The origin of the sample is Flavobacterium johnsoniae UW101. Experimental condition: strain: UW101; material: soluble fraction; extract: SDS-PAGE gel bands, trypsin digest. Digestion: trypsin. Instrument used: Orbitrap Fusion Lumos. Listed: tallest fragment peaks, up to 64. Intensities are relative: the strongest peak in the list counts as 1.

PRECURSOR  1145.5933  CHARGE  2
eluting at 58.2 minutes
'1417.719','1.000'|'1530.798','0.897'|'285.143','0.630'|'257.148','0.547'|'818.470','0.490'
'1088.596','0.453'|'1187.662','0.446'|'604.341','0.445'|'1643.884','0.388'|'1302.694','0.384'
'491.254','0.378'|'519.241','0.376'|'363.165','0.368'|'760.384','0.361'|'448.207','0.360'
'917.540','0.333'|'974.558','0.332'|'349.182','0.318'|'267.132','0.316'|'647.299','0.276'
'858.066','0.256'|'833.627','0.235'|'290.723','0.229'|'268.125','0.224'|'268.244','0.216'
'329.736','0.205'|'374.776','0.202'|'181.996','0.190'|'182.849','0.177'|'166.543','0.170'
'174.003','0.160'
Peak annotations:
  349.182 y3+
  491.254 y5+
  604.341 y6+
  818.470 y8+
  917.540 y9+
  974.558 y10+
  1088.596 y11+
  1187.662 y12+
  1302.694 y13+
  1417.719 y14+
  1530.798 y15+
  1643.884 y16+
  285.143 b2+
  448.207 b3+
  519.241 b4+
  647.299 b5+
  760.384 b6+
  267.132 b2-H2O+
  257.148 a2+
  363.165 internal YAQ
Assignment: [Acetyl]-EIYAQLIDDVNGVTILAASSR (probable)
Mods: acetylation on the N-terminus
Chemical formula: C100H164N26O35
Precursor mass error: -5.8 ppm
Bonds covered: 15 of 20
Species: Flavobacterium johnsoniae